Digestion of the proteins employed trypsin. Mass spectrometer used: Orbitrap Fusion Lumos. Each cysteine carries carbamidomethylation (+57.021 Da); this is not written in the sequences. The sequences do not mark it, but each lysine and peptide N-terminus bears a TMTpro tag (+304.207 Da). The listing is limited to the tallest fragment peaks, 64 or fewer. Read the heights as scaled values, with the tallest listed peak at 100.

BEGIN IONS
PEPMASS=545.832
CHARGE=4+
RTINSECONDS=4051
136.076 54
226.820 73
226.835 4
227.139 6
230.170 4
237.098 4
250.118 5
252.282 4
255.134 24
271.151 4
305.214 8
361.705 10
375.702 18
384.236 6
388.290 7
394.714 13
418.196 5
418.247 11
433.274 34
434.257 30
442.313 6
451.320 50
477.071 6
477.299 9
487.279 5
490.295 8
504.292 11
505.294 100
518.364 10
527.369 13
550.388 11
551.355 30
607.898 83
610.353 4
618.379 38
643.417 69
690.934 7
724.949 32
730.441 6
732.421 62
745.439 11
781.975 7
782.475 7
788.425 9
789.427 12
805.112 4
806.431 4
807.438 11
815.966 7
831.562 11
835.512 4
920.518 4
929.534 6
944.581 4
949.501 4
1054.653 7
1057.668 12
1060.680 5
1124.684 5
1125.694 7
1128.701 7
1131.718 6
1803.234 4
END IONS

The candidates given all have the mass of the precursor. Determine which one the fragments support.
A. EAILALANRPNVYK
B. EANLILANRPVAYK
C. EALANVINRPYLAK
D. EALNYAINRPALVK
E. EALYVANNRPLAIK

D = EALNYAINRPALVK.

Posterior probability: 99%
Interpreted peaks: y1 451.320, y2 550.388, y5 831.562, y7++ 551.355, y8++ 607.898, y9++ 643.417, y10++ 724.949, y11++ 781.975, b1 434.257, b2 505.294, b3 618.379, b4 732.421, b12++ 815.966, b2-H2O 487.279, b6-NH3 949.501, a2 477.299, int. NR 271.151, int. INR 384.236, imm(Y) 136.076, tag ion 305.214, y11++ iso1 782.475